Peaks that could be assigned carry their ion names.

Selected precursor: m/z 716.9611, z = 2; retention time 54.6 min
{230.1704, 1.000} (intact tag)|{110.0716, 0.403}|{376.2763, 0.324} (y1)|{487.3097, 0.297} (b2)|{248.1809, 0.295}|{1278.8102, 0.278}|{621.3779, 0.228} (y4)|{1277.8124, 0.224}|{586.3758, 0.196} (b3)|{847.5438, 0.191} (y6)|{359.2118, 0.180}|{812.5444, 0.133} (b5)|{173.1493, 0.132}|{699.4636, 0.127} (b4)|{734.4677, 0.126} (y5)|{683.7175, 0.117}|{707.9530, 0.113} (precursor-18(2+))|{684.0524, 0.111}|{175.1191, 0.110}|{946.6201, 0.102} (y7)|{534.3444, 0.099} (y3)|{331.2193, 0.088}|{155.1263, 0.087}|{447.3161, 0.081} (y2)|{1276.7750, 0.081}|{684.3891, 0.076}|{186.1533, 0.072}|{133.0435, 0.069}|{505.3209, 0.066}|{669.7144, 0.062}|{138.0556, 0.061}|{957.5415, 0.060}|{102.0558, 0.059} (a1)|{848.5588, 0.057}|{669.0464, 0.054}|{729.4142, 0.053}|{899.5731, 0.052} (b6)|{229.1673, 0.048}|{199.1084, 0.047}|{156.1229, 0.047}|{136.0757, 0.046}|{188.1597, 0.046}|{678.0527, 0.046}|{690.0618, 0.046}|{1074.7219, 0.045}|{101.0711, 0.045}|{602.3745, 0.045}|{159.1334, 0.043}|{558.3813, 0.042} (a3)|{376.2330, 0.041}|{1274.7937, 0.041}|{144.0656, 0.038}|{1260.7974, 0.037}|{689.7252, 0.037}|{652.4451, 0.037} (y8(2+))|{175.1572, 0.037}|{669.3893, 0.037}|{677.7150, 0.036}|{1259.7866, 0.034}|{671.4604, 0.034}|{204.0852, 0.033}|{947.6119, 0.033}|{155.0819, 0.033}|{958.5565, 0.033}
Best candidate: EK[TMT6plex]VLLSSAK[TMT6plex] (0.99)
PTMs: a TMT 6/10/11-plex tag on K2 and a TMT 6/10/11-plex tag on K9; Calculated monoisotopic mass: 1431.9067 Da; Share of listed intensity explained: 46%; Cleavages seen: 8 of 8; From protein: Albumin (ALB, P49822); Neutral mass: 1431.908 Da; Stretches of unproven order: none

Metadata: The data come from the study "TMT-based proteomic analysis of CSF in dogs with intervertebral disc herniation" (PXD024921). Sample origin: Canis lupus familiaris. Peptides were generated by digestion with trypsin. Acquired on Q Exactive Plus.